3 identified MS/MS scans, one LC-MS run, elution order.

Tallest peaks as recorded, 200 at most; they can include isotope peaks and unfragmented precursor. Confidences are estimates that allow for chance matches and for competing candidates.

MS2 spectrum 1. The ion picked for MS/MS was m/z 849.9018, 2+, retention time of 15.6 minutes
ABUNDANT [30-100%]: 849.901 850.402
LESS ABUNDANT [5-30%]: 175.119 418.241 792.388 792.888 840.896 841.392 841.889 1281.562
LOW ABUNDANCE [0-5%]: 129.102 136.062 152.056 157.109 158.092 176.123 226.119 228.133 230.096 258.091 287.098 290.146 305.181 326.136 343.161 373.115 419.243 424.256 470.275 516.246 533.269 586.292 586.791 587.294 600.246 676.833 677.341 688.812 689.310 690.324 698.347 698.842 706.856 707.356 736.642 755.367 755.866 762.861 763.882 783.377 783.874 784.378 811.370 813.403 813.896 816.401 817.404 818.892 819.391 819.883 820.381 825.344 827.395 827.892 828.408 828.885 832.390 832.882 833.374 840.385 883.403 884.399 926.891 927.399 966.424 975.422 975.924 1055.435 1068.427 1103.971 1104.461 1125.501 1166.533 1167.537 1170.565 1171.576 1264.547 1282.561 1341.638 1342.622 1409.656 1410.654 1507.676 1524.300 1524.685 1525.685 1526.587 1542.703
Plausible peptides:
  N[+0.9840]GNPQGASRPWDKDR [secure, 99%]
Modifications: deamidation on N1
Elemental formula: C70H107N25O25
Share of listed intensity explained: 93%
Assignments:
157.109  y1-H2O
158.092  y1-NH3
175.119  y1
176.123  y1 isotope
226.119  internal-PQ
287.098  b3
290.146  y2
418.241  y3
419.243  y3 isotope
516.246  y4-NH3
533.269  y4
698.347  y12-NH3 2+
698.842  y12-NH3 2+ isotope
706.856  y12 2+
707.356  y12 2+ isotope
755.367  y13-NH3 2+
755.866  y13-NH3 2+ isotope
763.882  y13 2+
783.377  y14-H2O 2+
783.874  y14-NH3 2+
784.378  y14-NH3 2+ isotope
792.388  y14 2+
792.888  y14 2+ isotope
816.401  y6
817.404  y6 isotope
840.896  precursor-H2O 2+
841.392  precursor-NH3 2+
841.889  precursor-NH3 2+ isotope
849.901  precursor 2+
850.402  precursor 2+ isotope
883.403  b9
884.399  b9 isotope
1166.533  b11
1167.537  b11 isotope
1170.565  y10-NH3
1264.547  b12-NH3
1281.562  b12
1282.561  b12 isotope
1409.656  b13
1410.654  b13 isotope
1524.685  b14
1525.685  b14 isotope

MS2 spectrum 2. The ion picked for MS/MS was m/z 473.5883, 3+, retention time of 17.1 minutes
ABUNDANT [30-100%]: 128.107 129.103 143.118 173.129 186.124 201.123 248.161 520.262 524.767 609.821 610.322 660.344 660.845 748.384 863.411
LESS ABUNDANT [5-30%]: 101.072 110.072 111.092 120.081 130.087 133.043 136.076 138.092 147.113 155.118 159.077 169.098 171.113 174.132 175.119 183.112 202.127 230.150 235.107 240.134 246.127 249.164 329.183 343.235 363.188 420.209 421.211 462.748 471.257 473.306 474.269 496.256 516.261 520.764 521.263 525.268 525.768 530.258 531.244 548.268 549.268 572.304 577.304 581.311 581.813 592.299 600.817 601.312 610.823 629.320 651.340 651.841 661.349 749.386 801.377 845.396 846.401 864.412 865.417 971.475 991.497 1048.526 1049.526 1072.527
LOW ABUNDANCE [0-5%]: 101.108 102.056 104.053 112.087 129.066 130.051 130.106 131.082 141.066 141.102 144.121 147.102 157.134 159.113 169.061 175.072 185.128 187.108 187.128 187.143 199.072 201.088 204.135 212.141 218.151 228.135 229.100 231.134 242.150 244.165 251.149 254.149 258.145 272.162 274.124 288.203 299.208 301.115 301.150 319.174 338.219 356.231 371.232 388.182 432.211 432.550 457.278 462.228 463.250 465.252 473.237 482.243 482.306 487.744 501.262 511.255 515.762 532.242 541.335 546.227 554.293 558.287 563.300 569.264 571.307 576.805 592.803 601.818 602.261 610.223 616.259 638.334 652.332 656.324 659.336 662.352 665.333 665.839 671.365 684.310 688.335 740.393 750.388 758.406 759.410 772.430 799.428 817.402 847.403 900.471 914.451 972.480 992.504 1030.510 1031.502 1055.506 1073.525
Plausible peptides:
  VTGIGKN[+0.9840]SLQGDTK [secure, 99%]
Modifications: deamidation on N7
Elemental formula: C59H103N17O23
Share of listed intensity explained: 75%
Assignments:
101.072  imm(Q)
101.108  imm(K)
129.103  y1-H2O
130.087  y1-NH3
130.106  y1-H2O isotope
131.082  internal-TG-CO
141.066  internal-TG-H2O
143.118  internal-GI-CO
144.121  internal-GI-CO isotope
147.113  y1
159.077  internal-TG
171.113  internal-GI
173.129  a2
174.132  a2 isotope
183.112  b2-H2O
186.124  internal-GK
187.128  internal-GK isotope
201.123  b2
202.127  b2 isotope
228.135  internal-GIG
230.150  a3
231.134  y2-NH3
240.134  b3-H2O
242.150  internal-LQ
248.161  y2
249.164  y2 isotope
254.149  internal-TGI-H2O
258.145  b3
272.162  internal-TGI
299.208  internal-IGK
301.115  internal-QGD
301.150  internal-GKN[+0.9840]
329.183  internal-SLQ
343.235  a4
356.231  internal-GIGK
363.188  y3
371.232  b4
388.182  internal-GKN[+0.9840]S
420.209  y4
421.211  y4 isotope
432.211  y8 2+
487.744  y9-NH3 2+
496.256  y9 2+
515.762  y10-H2O 2+
516.261  y10-H2O 2+ isotope
524.767  y10 2+
525.268  y10 2+ isotope
525.768  y10 2+ 2nd isotope
530.258  y5-H2O
531.244  y5-NH3
532.242  y5-NH3 isotope
548.268  y5
549.268  y5 isotope
572.304  y11-H2O 2+
581.311  y11 2+
581.813  y11 2+ isotope
600.817  y12-H2O 2+
601.312  y12-NH3 2+
601.818  y12-NH3 2+ isotope
609.821  y12 2+
610.322  y12 2+ isotope
610.823  y12 2+ 2nd isotope
651.340  y13-H2O 2+
651.841  y13-H2O 2+ isotope
652.332  y13-H2O 2+ 2nd isotope
660.344  y13 2+
660.845  y13 2+ isotope
661.349  y13 2+ 2nd isotope
740.393  b8-H2O
748.384  y7
749.386  y7 isotope
750.388  y7 2nd isotope
758.406  b8
759.410  b8 isotope
845.396  y8-H2O
863.411  y8
864.412  y8 isotope
865.417  y8 2nd isotope
991.497  y9
992.504  y9 isotope
1030.510  y10-H2O
1031.502  y10-NH3
1048.526  y10
1049.526  y10 isotope

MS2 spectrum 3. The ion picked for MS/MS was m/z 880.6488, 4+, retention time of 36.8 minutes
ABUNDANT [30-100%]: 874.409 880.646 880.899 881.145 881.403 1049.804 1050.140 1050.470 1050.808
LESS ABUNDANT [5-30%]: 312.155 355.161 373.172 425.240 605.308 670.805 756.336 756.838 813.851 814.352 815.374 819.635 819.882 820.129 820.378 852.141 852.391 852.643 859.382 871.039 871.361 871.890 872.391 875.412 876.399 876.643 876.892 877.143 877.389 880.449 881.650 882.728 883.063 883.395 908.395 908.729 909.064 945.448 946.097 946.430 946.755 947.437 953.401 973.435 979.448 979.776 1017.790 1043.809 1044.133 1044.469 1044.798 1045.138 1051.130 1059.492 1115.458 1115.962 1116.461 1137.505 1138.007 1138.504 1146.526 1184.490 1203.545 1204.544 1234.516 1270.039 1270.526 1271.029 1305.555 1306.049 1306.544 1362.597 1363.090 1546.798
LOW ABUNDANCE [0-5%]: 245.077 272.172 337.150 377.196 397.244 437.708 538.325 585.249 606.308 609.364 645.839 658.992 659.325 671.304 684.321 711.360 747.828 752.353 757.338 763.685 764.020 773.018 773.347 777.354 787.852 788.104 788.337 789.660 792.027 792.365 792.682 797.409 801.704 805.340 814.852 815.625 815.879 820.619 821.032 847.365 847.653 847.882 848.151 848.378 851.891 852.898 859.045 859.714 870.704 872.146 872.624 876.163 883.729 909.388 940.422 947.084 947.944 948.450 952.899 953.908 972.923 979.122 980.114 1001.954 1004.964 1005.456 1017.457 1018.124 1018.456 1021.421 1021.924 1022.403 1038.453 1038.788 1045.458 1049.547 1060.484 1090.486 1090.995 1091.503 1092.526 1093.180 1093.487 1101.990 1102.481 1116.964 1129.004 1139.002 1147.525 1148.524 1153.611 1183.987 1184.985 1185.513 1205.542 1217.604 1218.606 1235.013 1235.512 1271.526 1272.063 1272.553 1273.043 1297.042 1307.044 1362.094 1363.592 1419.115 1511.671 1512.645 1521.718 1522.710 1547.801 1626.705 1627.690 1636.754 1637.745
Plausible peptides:
  DEKPDVIIAATHMGHYDN[+0.9840]GNHGSNAPGDVEMAR [secure, 99%]
Modifications: deamidation on N18
Elemental formula: C146H223N45O53S2
Share of listed intensity explained: 79%
Assignments:
245.077  b2
312.155  internal-PDV
355.161  b3-H2O
373.172  b3
377.196  y3
425.240  internal-PDVI
437.708  y8 2+
538.325  internal-PDVII
585.249  b5
605.308  y5
606.308  y5 isotope
609.364  internal-PDVIIA
645.839  b12 2+
670.805  y13 2+
671.304  y13 2+ isotope
684.321  b6
711.360  b13 2+
747.828  y15-NH3 2+
756.336  y15 2+
756.838  y15 2+ isotope
757.338  y15 2+ 2nd isotope
773.018  b21 3+
773.347  b21 3+ isotope
777.354  y7
789.660  y22 3+
792.027  b22 3+
792.365  b22 3+ isotope
797.409  b7
805.340  y16-NH3 2+
813.851  y16 2+
814.352  y16 2+ isotope
814.852  y16 2+ 2nd isotope
819.635  y31 4+
819.882  y31 4+ isotope
820.129  y31 4+ 2nd isotope
820.378  y31 4+ 3rd isotope
821.032  b23 3+
851.891  y32 4+
852.141  y32 4+ isotope
852.391  y32 4+ 2nd isotope
852.643  y32 4+ 3rd isotope
859.045  b24 3+
859.382  b24 3+ isotope
859.714  b24 3+ 2nd isotope
870.704  y25 3+
871.039  y25 3+ isotope
871.361  y17 2+
874.409  y8
875.412  y8 isotope
876.399  precursor-NH3 4+
876.643  precursor-NH3 4+ isotope
876.892  precursor-NH3 4+ 2nd isotope
877.143  precursor-NH3 4+ 3rd isotope
880.646  precursor 4+
880.899  precursor 4+ isotope
881.145  precursor 4+ 2nd isotope
881.403  precursor 4+ 3rd isotope
882.728  b25 3+
883.063  b25 3+ isotope
883.395  b25 3+ 2nd isotope
883.729  b25 3+ 3rd isotope
908.395  y26 3+
908.729  y26 3+ isotope
909.064  y26 3+ 2nd isotope
909.388  y26 3+ 3rd isotope
945.448  y9
946.097  y27 3+
946.430  y27 3+ isotope
946.755  y27 3+ 2nd isotope
947.084  y27 3+ 3rd isotope
952.899  y18 2+
953.401  y18 2+ isotope
953.908  y18 2+ 2nd isotope
979.122  y28 3+
979.448  y28 3+ isotope
979.776  y28 3+ 2nd isotope
980.114  y28 3+ 3rd isotope
1004.964  b18 2+
1005.456  b18 2+ isotope
1017.457  y29 3+
1017.790  y29 3+ isotope
1018.124  y29 3+ 2nd isotope
1018.456  y29 3+ 3rd isotope
1021.421  y19 2+
1021.924  y19 2+ isotope
1049.804  y30 3+
1050.140  y30 3+ isotope
1050.470  y30 3+ 2nd isotope
1050.808  y30 3+ 3rd isotope
1059.492  y10
1060.484  y10 isotope
1090.486  b20 2+
1090.995  b20 2+ isotope
1091.503  b20 2+ 2nd isotope
1115.458  y21 2+
1115.962  y21 2+ isotope
1116.461  y21 2+ 2nd isotope
1116.964  y21 2+ 3rd isotope
1146.526  y11
1147.525  y11 isotope
1148.524  y11 2nd isotope
1153.611  b11
1183.987  y22 2+
1184.490  y22 2+ isotope
1184.985  y22 2+ 2nd isotope
1203.545  y12
1204.544  y12 isotope
1205.542  y12 2nd isotope
1234.516  y23 2+
1235.013  y23 2+ isotope
1235.512  y23 2+ 2nd isotope
1270.039  y24 2+
1270.526  y24 2+ isotope
1271.029  y24 2+ 2nd isotope
1271.526  y24 2+ 3rd isotope
1297.042  y25-NH3 2+
1305.555  y25 2+
1306.049  y25 2+ isotope
1306.544  y25 2+ 2nd isotope
1307.044  y25 2+ 3rd isotope
1362.094  y26 2+
1362.597  y26 2+ isotope
1363.090  y26 2+ 2nd isotope
1363.592  y26 2+ 3rd isotope
1511.671  y15
1626.705  y16
1627.690  y16 isotope

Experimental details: The material is from Photorhabdus laumondii. For digestion, trypsin was used. Acquired on Q Exactive.